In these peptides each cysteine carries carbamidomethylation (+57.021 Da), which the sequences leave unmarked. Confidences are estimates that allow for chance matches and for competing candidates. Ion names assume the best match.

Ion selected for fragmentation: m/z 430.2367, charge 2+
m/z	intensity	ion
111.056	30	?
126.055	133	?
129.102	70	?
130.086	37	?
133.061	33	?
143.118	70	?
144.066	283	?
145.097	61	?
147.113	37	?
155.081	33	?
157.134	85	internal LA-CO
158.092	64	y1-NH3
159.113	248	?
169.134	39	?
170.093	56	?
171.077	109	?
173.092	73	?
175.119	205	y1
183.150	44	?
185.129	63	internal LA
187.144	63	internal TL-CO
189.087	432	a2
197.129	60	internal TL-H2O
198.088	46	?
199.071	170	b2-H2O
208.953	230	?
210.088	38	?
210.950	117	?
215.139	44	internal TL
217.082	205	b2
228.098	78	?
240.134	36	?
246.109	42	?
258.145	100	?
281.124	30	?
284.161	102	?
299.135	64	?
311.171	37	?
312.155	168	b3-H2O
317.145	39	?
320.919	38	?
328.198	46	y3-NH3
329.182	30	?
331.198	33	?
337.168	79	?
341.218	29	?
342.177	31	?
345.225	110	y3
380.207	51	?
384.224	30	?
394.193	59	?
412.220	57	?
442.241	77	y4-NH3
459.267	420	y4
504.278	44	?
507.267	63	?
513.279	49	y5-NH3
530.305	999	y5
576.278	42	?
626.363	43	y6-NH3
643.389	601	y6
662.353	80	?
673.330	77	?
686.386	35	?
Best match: DTLANGLR 99%
PTMs: none
Chemical formula: C35H62N12O13
Calculated mass: 858.4559 Da
Error: +3.4 ppm
Matched intensity: 56%
Bond coverage: 5 of 7
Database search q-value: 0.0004
Stretches of unproven order: D1-T2, G6-L7

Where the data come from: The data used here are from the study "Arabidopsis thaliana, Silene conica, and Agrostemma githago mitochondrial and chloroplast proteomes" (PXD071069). Proteolytic enzyme: trypsin. The measurements used Q Exactive HF as the mass spectrometer and HCD for fragmentation.